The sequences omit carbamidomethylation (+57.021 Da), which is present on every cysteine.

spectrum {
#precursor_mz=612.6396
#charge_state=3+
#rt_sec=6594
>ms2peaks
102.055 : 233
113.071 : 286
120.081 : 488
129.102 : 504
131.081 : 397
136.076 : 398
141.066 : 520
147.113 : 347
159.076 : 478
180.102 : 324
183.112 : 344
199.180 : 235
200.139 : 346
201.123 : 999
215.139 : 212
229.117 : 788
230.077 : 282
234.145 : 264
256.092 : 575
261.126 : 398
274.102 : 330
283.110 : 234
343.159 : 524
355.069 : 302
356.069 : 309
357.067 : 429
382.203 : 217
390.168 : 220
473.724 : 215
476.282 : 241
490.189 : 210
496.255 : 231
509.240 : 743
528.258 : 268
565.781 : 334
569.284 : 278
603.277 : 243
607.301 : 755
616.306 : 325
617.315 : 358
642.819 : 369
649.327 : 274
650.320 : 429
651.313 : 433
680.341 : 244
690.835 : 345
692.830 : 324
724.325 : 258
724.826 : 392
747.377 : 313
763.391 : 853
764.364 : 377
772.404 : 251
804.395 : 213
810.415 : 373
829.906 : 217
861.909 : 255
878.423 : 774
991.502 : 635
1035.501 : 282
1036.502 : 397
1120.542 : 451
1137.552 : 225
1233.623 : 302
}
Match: LDNLM[+15.9949]LELDGTENKSK
Confidence: 99%
Modified residues: oxidation on M5
Chemical formula: C76H130N20O30S
Calculated monoisotopic mass: 1834.8982 Da
Mass error: -0.7 ppm
Cleavages seen: 12 of 15
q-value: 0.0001
Protein: Gamma-enolase (ENO2, P09104)
Species: Homo sapiens
Observed mass: 1834.897 Da
Order not shown by the fragments: G10-E12, N13-K14
Assignments: a2 at 201.123, y7 at 763.391, b2 at 229.117, y8 at 878.423, y9 at 991.502, internal DGT-H2O at 256.092, b3 at 343.159, y1-H2O at 129.102, y10 at 1120.542, y11++ at 617.315, y1 at 147.113, y12++ at 690.835, internal DGT at 274.102, y13++ at 747.377, y11 at 1233.623, y2 at 234.145, y15++ at 861.909, y14-CH4SO++ at 772.404, b5 at 603.277, y4 at 476.282, imm E at 102.055, y9++ at 496.255, internal M[+15.9949]LE at 390.168, y7++ at 382.203, y14++ at 804.395

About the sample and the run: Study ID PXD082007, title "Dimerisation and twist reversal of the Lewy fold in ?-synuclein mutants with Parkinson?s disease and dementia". Source organism: Homo sapiens. Sample conditions: material: brain; extract: sarkosyl-insoluble fraction; method: label-free LC-MS/MS, Q Exactive Plus. The digestion used trypsin. Fragmentation technique: HCD.